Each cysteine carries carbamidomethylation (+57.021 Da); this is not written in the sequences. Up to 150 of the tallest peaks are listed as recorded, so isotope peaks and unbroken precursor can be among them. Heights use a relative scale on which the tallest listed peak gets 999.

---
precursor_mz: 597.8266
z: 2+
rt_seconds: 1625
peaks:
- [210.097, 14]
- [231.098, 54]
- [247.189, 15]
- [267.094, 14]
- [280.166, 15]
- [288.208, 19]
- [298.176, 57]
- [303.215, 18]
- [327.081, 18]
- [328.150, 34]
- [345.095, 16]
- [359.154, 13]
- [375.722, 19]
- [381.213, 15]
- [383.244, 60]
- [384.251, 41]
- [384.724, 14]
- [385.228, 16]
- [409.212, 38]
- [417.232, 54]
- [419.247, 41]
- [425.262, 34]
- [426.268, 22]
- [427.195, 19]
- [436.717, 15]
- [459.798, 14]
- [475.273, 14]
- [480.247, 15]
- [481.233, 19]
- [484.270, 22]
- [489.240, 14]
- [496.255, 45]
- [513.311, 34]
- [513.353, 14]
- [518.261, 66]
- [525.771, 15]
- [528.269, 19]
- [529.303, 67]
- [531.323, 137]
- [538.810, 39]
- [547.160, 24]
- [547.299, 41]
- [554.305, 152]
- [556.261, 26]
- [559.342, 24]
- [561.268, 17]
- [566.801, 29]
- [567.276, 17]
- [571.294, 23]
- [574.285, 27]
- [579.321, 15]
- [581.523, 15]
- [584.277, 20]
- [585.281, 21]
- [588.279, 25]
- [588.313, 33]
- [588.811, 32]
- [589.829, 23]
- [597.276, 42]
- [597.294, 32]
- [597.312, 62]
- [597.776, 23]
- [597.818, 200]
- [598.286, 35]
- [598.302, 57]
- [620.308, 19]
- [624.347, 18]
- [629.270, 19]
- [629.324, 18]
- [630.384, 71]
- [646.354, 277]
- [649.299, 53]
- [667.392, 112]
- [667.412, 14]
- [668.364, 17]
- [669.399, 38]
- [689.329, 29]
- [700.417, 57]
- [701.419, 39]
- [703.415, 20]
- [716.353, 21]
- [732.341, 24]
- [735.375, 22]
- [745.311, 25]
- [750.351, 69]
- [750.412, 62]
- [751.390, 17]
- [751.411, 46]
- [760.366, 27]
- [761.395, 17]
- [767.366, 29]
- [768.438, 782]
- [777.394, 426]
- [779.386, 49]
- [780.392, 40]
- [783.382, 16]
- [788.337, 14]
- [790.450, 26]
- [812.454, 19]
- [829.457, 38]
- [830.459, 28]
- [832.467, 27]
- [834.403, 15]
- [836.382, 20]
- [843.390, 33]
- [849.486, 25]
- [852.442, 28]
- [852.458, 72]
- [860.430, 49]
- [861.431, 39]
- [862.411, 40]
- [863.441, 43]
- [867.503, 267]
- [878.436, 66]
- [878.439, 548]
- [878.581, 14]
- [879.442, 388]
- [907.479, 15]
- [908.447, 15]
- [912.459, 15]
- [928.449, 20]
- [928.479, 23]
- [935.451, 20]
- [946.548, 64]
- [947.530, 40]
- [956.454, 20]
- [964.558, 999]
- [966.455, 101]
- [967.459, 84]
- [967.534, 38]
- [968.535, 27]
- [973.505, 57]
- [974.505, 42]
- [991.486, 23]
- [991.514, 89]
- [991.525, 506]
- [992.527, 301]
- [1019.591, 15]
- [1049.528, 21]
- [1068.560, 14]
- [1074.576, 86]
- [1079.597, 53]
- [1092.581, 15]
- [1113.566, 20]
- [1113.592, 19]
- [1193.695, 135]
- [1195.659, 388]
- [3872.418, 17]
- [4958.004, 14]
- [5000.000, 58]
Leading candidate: TEPVTLEHIR
Estimated confidence: 0.99
Mods: none
Elemental formula: C52H87N15O17
Share of listed intensity explained: 28%
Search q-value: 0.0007
Stretches of unproven order: H8-R10
Assignments: {"425.262": "y3", "554.305": "y4", "667.392": "y5", "768.438": "y6", "384.724": "y6^2", "867.503": "y7", "964.558": "y8", "547.299": "y9^2", "231.098": "b2", "328.150": "b3", "528.269": "b5", "946.548": "y8-H2O", "947.530": "y8-NH3", "409.212": "b4-H2O", "280.166": "internal PVT-H2O", "298.176": "internal PVT"}

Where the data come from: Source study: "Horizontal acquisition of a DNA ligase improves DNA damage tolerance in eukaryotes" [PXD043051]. Origin (species): Adineta vaga. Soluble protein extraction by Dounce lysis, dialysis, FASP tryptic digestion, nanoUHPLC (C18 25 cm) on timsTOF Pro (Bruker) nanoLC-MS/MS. Digested with trypsin. The mass spectrometer used for acquisition was timsTOF Pro.